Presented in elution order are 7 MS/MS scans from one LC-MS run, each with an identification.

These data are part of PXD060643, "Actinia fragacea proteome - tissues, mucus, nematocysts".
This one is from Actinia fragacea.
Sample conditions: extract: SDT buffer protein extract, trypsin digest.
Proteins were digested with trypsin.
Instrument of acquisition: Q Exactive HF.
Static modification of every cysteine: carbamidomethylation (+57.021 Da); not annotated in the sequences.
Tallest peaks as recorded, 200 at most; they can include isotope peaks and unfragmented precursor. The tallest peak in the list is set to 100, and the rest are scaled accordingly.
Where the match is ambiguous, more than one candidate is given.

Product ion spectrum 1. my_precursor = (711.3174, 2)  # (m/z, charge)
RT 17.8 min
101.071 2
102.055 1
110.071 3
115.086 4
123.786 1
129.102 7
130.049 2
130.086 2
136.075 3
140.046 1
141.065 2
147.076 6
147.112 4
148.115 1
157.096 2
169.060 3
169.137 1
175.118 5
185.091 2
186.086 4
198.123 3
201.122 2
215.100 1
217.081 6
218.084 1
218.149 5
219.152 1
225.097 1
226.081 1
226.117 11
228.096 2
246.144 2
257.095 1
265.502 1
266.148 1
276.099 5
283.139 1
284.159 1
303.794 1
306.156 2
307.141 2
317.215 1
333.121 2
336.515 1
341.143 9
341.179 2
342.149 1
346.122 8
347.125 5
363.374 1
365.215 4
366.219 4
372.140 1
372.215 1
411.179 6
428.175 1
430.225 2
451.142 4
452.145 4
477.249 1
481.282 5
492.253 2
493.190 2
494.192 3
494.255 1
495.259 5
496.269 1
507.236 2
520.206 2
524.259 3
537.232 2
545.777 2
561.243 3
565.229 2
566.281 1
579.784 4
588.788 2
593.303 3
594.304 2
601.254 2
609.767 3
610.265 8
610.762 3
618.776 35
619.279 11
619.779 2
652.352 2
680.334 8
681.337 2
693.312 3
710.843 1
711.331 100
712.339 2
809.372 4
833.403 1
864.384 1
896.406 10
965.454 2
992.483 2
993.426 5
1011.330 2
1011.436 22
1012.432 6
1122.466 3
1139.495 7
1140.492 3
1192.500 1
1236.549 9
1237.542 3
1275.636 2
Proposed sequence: ANPQDSESTSVMR (near certain)
Assigned peaks: 101.071 immonium Q; 102.055 immonium E; 169.060 b_2-NH3; 175.118 y_1; 186.086 b_2; 198.123 internal PQ-CO; 217.081 internal SE; 218.084 internal SE M+1; 226.117 internal PQ; 283.139 b_3; 306.156 y_2; 341.143 internal PQD; 342.149 internal PQD M+1; 428.175 internal PQDS; 492.253 y_4; 561.243 y_10-H2O^2+; 593.303 y_5; 594.304 y_5 M+1; 609.767 y_11-H2O^2+; 610.265 y_11-NH3^2+; 610.762 y_11-NH3^2+ M+1; 618.776 y_11^2+; 619.279 y_11^2+ M+1; 619.779 y_11^2+ M+2; 680.334 y_6; 681.337 y_6 M+1; 809.372 y_7; 896.406 y_8; 993.426 y_9-H2O; 1011.436 y_9; 1012.432 y_9 M+1; 1122.466 y_10-NH3; 1139.495 y_10; 1140.492 y_10 M+1; 1236.549 y_11; 1237.542 y_11 M+1

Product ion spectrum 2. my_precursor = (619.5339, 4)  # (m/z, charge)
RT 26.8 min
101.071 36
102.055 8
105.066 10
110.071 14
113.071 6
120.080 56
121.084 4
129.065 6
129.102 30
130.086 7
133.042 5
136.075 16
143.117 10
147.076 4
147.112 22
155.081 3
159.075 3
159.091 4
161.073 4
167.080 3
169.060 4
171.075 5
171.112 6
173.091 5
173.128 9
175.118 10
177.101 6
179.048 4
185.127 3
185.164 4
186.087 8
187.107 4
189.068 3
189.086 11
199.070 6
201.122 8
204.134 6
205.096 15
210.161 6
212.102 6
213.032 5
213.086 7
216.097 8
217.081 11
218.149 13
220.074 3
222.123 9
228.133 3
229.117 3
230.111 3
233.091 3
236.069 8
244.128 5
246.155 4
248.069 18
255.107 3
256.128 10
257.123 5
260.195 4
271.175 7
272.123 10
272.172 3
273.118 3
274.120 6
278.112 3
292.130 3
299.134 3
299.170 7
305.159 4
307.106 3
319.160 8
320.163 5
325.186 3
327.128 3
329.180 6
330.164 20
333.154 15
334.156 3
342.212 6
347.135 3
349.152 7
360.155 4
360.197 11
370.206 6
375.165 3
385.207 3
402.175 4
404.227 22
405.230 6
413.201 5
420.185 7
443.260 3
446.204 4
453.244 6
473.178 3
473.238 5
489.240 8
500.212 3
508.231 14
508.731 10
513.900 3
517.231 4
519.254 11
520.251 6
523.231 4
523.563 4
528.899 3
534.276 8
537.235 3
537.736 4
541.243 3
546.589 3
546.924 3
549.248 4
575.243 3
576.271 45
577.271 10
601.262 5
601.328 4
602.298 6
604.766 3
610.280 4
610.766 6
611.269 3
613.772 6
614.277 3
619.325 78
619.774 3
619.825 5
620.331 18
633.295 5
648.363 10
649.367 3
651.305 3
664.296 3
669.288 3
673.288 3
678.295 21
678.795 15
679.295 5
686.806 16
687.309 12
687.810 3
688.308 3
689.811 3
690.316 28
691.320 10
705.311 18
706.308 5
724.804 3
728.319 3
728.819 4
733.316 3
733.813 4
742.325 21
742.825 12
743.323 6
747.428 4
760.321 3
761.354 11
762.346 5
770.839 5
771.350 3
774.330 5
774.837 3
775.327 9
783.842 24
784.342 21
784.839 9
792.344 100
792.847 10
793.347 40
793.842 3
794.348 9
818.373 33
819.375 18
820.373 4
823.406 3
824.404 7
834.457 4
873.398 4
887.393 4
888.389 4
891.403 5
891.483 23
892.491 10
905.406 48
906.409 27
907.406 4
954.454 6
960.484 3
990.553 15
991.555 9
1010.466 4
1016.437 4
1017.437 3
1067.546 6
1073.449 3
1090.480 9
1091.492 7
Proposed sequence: GMKEENALHSEEQTVSESENAR (near certain)
Assigned peaks: 101.071 immonium Q; 102.055 immonium E; 110.071 immonium H; 161.073 a_2; 175.118 y_1; 189.068 b_2; 246.155 y_2; 299.170 internal NAL; 329.180 internal QTV; 360.197 y_3; 446.204 b_4; 489.240 y_4; 528.899 b_14^3+; 549.248 b_10^2+; 575.243 b_5; 576.271 y_5; 577.271 y_5 M+1; 604.766 b_11-H2O^2+; 613.772 b_11^2+; 614.277 b_11^2+ M+1; 669.288 b_12-H2O^2+; 678.295 b_12^2+; 678.795 b_12^2+ M+1; 679.295 b_12^2+ M+2; 689.811 y_12^2+; 705.311 y_6; 724.804 y_13-NH3^2+; 733.316 y_13^2+; 733.813 b_13-NH3^2+; 742.325 b_13^2+; 742.825 b_13^2+ M+1; 743.323 b_13^2+ M+2; 760.321 b_7; 774.330 y_7-H2O; 783.842 b_14-H2O^2+; 784.342 b_14-H2O^2+ M+1; 784.839 b_14-H2O^2+ M+2; 792.344 y_7; 793.347 y_7 M+1; 794.348 y_7 M+2; 1010.466 b_9

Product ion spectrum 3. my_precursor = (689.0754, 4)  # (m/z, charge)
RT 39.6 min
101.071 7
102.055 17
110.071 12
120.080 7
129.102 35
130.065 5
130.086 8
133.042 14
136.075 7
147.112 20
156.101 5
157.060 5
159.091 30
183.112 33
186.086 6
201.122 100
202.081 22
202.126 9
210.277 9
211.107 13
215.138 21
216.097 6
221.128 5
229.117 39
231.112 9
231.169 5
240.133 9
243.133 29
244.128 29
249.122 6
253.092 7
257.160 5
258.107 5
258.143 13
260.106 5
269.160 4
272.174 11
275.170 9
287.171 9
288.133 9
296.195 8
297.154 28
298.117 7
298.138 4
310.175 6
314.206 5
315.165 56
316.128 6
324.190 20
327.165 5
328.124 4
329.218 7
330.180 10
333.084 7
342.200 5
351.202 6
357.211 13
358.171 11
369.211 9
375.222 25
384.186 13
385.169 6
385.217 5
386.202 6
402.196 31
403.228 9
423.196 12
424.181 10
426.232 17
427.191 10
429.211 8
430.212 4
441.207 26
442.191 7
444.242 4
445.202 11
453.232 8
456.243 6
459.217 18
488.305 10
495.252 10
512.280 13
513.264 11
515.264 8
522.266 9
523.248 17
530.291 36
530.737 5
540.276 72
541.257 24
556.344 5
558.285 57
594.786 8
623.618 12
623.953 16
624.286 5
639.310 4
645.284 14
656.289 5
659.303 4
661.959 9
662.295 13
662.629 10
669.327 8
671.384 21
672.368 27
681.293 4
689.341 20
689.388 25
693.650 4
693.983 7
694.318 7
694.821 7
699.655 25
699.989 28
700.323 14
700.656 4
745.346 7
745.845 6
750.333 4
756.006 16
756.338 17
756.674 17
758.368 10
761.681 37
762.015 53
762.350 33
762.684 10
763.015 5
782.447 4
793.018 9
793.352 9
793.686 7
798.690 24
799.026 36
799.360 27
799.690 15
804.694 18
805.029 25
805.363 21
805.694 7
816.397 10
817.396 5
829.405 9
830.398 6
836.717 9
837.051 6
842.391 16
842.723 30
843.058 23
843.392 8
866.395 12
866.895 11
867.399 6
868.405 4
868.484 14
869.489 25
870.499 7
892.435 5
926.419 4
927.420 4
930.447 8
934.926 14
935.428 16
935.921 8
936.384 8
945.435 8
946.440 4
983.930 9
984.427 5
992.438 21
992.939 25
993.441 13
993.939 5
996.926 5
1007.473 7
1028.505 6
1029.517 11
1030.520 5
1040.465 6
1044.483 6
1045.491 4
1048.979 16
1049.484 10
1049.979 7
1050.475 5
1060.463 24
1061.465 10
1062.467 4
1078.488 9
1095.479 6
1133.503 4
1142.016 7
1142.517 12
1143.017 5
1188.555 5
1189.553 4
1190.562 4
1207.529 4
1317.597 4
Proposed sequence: EVIEWLDHNQTAEKDEFEHQQK (near certain)
Assigned peaks: 101.071 immonium Q; 102.055 a_1; 110.071 immonium H; 120.080 immonium F; 129.102 y_1-H2O; 130.086 y_1-NH3; 147.112 y_1; 159.091 immonium W; 201.122 a_2; 202.126 a_2 M+1; 211.107 b_2-H2O; 229.117 b_2; 257.160 y_2-H2O; 258.143 y_2-NH3; 275.170 y_2; 314.206 a_3; 324.190 b_3-H2O; 342.200 b_3; 385.217 y_3-H2O; 386.202 y_3-NH3; 403.228 y_3; 429.211 internal IEW; 430.212 internal IEW M+1; 453.232 b_4-H2O; 530.737 y_8^2+; 594.786 y_9^2+; 623.618 y_15^3+; 623.953 y_15^3+ M+1; 624.286 y_15^3+ M+2; 639.310 b_5-H2O; 659.303 y_10^2+; 661.959 y_16^3+; 662.295 y_16^3+ M+1; 662.629 y_16^3+ M+2; 669.327 y_5; 694.821 y_11^2+; 699.655 y_17^3+; 699.989 y_17^3+ M+1; 700.323 y_17^3+ M+2; 700.656 y_17^3+ M+3; 745.346 y_12^2+; 745.845 y_12^2+ M+1; 761.681 y_18^3+; 762.015 y_18^3+ M+1; 762.350 y_18^3+ M+2; 762.684 y_18^3+ M+3; 804.694 y_19^3+; 805.029 y_19^3+ M+1; 805.363 y_19^3+ M+2; 805.694 y_19^3+ M+3; 816.397 y_6; 817.396 y_6 M+1; 842.391 y_20^3+; 842.723 y_20^3+ M+1; 843.058 y_20^3+ M+2; 843.392 y_20^3+ M+3; 866.395 y_14^2+; 866.895 y_14^2+ M+1; 867.399 y_14^2+ M+2; 926.419 y_15-NH3^2+; 927.420 y_7-H2O; 934.926 y_15^2+; 935.428 y_15^2+ M+1; 945.435 y_7; 946.440 y_7 M+1; 983.930 y_16-NH3^2+; 984.427 y_16-NH3^2+ M+1; 992.438 y_16^2+; 992.939 y_16^2+ M+1; 993.441 y_16^2+ M+2; 993.939 y_16^2+ M+3; 1040.465 y_17-NH3^2+; 1048.979 y_17^2+; 1049.484 y_17^2+ M+1; 1049.979 y_17^2+ M+2; 1050.475 y_17^2+ M+3; 1060.463 y_8; 1061.465 y_8 M+1; 1062.467 y_8 M+2; 1133.503 y_18-NH3^2+; 1142.016 y_18^2+; 1142.517 y_18^2+ M+1; 1143.017 y_18^2+ M+2; 1188.555 y_9; 1189.553 y_9 M+1; 1190.562 y_9 M+2; 1317.597 y_10

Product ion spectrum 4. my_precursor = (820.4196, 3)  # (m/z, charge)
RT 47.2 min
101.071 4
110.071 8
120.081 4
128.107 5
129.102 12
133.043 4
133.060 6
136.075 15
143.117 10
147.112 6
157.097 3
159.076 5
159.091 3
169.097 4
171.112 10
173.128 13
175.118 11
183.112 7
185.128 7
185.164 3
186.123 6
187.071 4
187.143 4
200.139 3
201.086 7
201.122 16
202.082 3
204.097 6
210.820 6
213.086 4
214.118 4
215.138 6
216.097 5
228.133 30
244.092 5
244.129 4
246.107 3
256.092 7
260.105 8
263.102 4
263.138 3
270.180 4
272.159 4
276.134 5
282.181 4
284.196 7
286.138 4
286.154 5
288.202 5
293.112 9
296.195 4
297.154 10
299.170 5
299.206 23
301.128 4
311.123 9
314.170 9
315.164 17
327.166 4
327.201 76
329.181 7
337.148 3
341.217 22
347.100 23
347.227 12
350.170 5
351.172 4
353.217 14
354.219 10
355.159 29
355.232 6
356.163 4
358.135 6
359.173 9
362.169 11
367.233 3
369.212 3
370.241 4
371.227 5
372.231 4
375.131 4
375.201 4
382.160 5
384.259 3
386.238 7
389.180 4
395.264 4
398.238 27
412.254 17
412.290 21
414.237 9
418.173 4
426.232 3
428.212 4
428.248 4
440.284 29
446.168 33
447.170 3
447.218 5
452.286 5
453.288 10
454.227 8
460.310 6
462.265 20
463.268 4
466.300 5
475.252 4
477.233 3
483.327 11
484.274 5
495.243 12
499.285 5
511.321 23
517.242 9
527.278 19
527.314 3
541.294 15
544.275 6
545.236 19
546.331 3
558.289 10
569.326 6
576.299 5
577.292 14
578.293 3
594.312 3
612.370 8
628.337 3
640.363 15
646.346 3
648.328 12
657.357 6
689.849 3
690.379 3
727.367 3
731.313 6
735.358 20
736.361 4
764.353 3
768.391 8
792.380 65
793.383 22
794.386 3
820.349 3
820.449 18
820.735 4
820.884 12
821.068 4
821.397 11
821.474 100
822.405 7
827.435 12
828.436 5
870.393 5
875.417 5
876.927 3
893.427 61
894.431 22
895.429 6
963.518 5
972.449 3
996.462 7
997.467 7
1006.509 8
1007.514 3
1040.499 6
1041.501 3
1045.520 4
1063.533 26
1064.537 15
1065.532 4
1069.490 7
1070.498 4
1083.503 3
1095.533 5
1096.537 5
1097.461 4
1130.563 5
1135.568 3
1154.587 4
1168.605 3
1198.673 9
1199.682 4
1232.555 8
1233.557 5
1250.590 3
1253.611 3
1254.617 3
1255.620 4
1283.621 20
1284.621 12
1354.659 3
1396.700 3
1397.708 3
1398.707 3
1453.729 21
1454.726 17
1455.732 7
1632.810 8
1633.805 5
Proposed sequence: VTNVIYHPTEEIGITGSADSSIR (near certain)
Assigned peaks: 110.071 immonium H; 136.075 immonium Y; 173.128 a_2; 175.118 y_1; 183.112 b_2-H2O; 201.122 b_2; 216.097 internal GSA; 246.107 internal TGS; 272.159 internal GIT; 284.196 internal IGI; 288.202 y_2; 297.154 b_3-H2O; 315.164 b_3; 327.201 internal NVI; 329.181 internal GITG; 386.238 a_4; 414.237 b_4; 428.248 internal TNVI; 447.218 y_9^2+; 462.265 y_4; 463.268 y_4 M+1; 495.243 y_10-NH3^2+; 527.314 b_5; 577.292 y_5; 578.293 y_5 M+1; 648.328 y_6; 689.849 b_12-H2O^2+; 690.379 b_6; 727.367 b_13^2+; 735.358 y_7; 736.361 y_7 M+1; 792.380 y_8; 793.383 y_8 M+1; 794.386 y_8 M+2; 827.435 b_7; 828.436 b_7 M+1; 875.417 y_9-H2O; 876.927 y_17-NH3^2+; 893.427 y_9; 894.431 y_9 M+1; 895.429 y_9 M+2; 1006.509 y_10; 1007.514 y_10 M+1; 1045.520 y_11-H2O; 1063.533 y_11; 1064.537 y_11 M+1; 1065.532 y_11 M+2; 1154.587 b_10; 1255.620 a_11; 1283.621 b_11; 1284.621 b_11 M+1; 1396.700 b_12; 1397.708 b_12 M+1; 1398.707 b_12 M+2; 1453.729 b_13; 1454.726 b_13 M+1; 1455.732 b_13 M+2; 1632.810 y_16; 1633.805 y_16 M+1

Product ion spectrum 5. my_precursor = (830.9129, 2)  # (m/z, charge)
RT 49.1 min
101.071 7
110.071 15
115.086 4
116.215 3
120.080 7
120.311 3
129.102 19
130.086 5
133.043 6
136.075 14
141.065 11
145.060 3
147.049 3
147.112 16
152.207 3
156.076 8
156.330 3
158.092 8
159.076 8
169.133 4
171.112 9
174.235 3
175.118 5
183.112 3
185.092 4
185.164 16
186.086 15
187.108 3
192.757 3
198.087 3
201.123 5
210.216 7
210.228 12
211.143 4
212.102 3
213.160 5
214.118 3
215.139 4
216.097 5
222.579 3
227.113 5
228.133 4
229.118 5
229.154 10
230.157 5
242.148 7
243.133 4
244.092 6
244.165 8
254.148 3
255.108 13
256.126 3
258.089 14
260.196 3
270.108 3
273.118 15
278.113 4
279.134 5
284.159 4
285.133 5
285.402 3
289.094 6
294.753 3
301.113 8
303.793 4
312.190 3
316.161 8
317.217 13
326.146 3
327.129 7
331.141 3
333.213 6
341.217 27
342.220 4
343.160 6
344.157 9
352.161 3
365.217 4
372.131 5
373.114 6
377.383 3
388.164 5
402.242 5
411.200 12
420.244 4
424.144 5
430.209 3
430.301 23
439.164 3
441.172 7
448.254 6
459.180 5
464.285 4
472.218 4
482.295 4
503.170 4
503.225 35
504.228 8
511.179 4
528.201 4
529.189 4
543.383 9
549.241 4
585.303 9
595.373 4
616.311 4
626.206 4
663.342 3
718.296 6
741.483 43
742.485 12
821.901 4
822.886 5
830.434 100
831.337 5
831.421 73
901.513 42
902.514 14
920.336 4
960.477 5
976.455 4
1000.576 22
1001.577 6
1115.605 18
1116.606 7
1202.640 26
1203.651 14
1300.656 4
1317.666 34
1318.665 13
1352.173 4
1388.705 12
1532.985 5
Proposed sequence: GTNADSDVCPTILGIK (near certain)
Assigned peaks: 129.102 y_1-H2O; 130.086 y_1-NH3; 133.043 immonium C(cam); 141.065 b_2-H2O; 147.112 y_1; 158.092 internal NA-CO; 159.076 b_2; 171.112 internal LG; 186.086 internal NA; 198.087 internal TN-H2O; 215.139 internal TI; 216.097 internal TN; 255.108 b_3-H2O; 258.089 internal CP; 260.196 y_2; 273.118 b_3; 301.113 internal NAD; 312.190 internal PTI; 316.161 a_4; 317.217 y_3; 326.146 b_4-H2O; 327.129 b_4-NH3; 344.157 b_4; 430.301 y_4; 441.172 b_5-H2O; 459.180 b_5; 472.218 internal CPTI; 482.295 internal PTILG; 528.201 b_6-H2O; 529.189 b_6-NH3; 543.383 y_5; 741.483 y_7; 742.485 y_7 M+1; 821.901 precursor-H2O^2+; 901.513 y_8; 902.514 y_8 M+1; 920.336 b_9; 1000.576 y_9; 1001.577 y_9 M+1; 1115.605 y_10; 1116.606 y_10 M+1; 1202.640 y_11; 1203.651 y_11 M+1; 1317.666 y_12; 1318.665 y_12 M+1; 1388.705 y_13

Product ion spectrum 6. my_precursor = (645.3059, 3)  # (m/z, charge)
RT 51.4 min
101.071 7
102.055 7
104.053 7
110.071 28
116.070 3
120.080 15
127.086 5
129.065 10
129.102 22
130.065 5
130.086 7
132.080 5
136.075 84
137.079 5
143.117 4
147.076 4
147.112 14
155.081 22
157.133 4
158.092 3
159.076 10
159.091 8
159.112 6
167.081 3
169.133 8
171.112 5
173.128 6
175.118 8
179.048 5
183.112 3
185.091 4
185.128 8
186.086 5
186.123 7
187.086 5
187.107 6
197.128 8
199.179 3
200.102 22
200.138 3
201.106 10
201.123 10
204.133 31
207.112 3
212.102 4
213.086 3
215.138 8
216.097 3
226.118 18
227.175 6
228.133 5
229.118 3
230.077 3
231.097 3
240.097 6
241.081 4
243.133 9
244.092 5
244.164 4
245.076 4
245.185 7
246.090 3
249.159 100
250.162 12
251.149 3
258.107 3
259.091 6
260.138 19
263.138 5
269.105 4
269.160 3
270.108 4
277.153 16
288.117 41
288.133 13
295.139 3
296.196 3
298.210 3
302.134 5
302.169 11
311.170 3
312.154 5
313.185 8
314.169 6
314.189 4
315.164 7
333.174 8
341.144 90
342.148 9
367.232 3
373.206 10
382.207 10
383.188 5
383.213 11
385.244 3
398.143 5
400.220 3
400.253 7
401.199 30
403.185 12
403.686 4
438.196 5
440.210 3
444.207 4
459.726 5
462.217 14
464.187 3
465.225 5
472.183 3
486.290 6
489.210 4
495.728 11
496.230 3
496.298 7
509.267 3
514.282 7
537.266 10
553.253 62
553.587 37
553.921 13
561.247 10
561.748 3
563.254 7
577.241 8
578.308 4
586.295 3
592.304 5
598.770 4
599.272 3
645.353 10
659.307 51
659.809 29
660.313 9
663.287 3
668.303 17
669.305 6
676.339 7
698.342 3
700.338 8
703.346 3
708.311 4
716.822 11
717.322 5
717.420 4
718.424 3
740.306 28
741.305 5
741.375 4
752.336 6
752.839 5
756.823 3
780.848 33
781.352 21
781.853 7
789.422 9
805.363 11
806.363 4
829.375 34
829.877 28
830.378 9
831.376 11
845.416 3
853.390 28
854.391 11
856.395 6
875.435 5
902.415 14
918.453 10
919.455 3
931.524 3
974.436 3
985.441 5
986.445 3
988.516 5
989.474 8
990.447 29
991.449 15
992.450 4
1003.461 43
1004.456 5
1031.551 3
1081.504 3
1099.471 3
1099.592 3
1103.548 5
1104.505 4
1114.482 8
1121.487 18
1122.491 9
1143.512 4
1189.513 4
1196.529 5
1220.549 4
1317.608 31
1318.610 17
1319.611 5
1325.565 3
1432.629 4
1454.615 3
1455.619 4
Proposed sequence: YIPGADPVMHLYDEEGK (near certain)
Assigned peaks: 101.071 internal GA-CO; 102.055 immonium E; 104.053 immonium M; 110.071 immonium H; 127.086 internal PG-CO; 129.065 internal GA; 129.102 y_1-H2O; 130.086 y_1-NH3; 136.075 immonium Y; 137.079 immonium Y M+1; 147.112 y_1; 155.081 internal PG; 169.133 internal PV-CO; 185.091 internal DP-CO; 186.123 y_2-H2O; 187.107 y_2-NH3; 197.128 internal PV; 204.133 y_2; 213.086 internal DP; 226.118 internal PGA; 231.097 internal EE-CO; 241.081 internal EE-H2O; 244.092 internal GAD; 245.076 internal DE; 249.159 a_2; 250.162 a_2 M+1; 251.149 internal HL; 259.091 internal EE; 269.105 internal MH; 277.153 b_2; 312.154 internal DPV; 315.164 y_3-H2O; 333.174 y_3; 341.144 internal PGAD; 342.148 internal PGAD M+1; 383.188 internal ADPV; 438.196 internal PGADP; 444.207 y_4-H2O; 462.217 y_4; 465.225 internal PVMH; 495.728 y_8^2+; 496.230 y_8^2+ M+1; 537.266 internal PGADPV; 553.253 y_15^3+; 553.587 y_15^3+ M+1; 553.921 y_15^3+ M+2; 561.247 y_9^2+; 561.748 y_9^2+ M+1; 577.241 y_5; 578.308 internal PVMHL; 659.307 y_11^2+; 659.809 y_11^2+ M+1; 660.313 y_11^2+ M+2; 708.311 y_12-NH3^2+; 716.822 y_12^2+; 717.322 y_12^2+ M+1; 740.306 y_6; 741.305 y_6 M+1; 741.375 internal PVMHLY; 752.336 y_13^2+; 752.839 y_13^2+ M+1; 780.848 y_14^2+; 781.352 y_14^2+ M+1; 781.853 y_14^2+ M+2; 829.375 y_15^2+; 829.877 y_15^2+ M+1; 830.378 y_15^2+ M+2; 853.390 y_7; 854.391 y_7 M+1; 990.447 y_8; 991.449 y_8 M+1; 992.450 y_8 M+2; 1081.504 b_10; 1121.487 y_9; 1122.491 y_9 M+1; 1220.549 y_10; 1317.608 y_11; 1318.610 y_11 M+1; 1319.611 y_11 M+2; 1432.629 y_12
Likely also present: TWTAMNTYFR, charge 2, m/z 645.80; its peaks: 175.118 y_1; 288.133 b_2; 586.295 y_4; 700.338 y_5; 831.376 y_6; 902.415 y_7; 1003.461 y_8

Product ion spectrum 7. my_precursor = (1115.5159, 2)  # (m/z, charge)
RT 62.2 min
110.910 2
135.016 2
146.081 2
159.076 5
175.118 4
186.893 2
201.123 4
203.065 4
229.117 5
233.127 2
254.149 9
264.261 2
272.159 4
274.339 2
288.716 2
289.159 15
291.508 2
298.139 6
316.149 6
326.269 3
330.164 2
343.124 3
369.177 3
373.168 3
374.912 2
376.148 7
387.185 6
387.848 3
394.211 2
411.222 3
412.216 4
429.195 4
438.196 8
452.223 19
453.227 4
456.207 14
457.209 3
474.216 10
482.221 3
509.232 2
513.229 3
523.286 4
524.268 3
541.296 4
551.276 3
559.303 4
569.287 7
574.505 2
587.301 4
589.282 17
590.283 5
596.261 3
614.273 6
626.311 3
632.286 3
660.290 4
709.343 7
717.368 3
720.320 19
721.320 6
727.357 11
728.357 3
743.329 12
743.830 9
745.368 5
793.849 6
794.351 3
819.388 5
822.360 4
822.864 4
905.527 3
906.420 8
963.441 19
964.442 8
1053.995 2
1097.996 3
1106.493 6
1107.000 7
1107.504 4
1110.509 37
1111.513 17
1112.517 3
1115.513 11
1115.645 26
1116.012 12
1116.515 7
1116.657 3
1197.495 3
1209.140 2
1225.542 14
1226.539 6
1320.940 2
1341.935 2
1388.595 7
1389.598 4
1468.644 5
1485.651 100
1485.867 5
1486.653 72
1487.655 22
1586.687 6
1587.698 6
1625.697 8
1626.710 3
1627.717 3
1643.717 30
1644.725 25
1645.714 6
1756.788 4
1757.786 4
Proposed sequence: GTIDSLGTPYDFGSVMHYGGR (near certain)
Assigned peaks: 159.076 b_2; 175.118 y_1; 201.123 internal SL; 203.065 internal DS; 229.117 internal ID; 254.149 b_3-H2O; 272.159 b_3; 289.159 y_3; 298.139 internal IDS-H2O; 316.149 internal IDS; 330.164 internal TID; 369.177 b_4-H2O; 373.168 internal DSLG; 376.148 internal PYD; 387.185 b_4; 452.223 y_4; 453.227 y_4 M+1; 456.207 b_5-H2O; 457.209 b_5-H2O M+1; 474.216 b_5; 559.303 a_6; 569.287 b_6-H2O; 587.301 b_6; 589.282 y_5; 590.283 y_5 M+1; 626.311 b_7-H2O; 720.320 y_6; 721.320 y_6 M+1; 727.357 b_8-H2O; 728.357 b_8-H2O M+1; 743.329 y_13^2+; 743.830 y_13^2+ M+1; 745.368 b_8; 793.849 y_14^2+; 794.351 y_14^2+ M+1; 819.388 y_7; 822.360 y_15^2+; 822.864 y_15^2+ M+1; 906.420 y_8; 963.441 y_9; 964.442 y_9 M+1; 1110.509 y_10; 1111.513 y_10 M+1; 1112.517 y_10 M+2; 1115.513 precursor^2+; 1116.012 precursor^2+ M+1; 1116.515 precursor^2+ M+2; 1225.542 y_11; 1226.539 y_11 M+1; 1388.595 y_12; 1389.598 y_12 M+1; 1485.651 y_13; 1486.653 y_13 M+1; 1487.655 y_13 M+2; 1586.687 y_14; 1587.698 y_14 M+1; 1625.697 y_15-H2O; 1626.710 y_15-H2O M+1; 1627.717 y_15-H2O M+2; 1643.717 y_15; 1644.725 y_15 M+1; 1756.788 y_16; 1757.786 y_16 M+1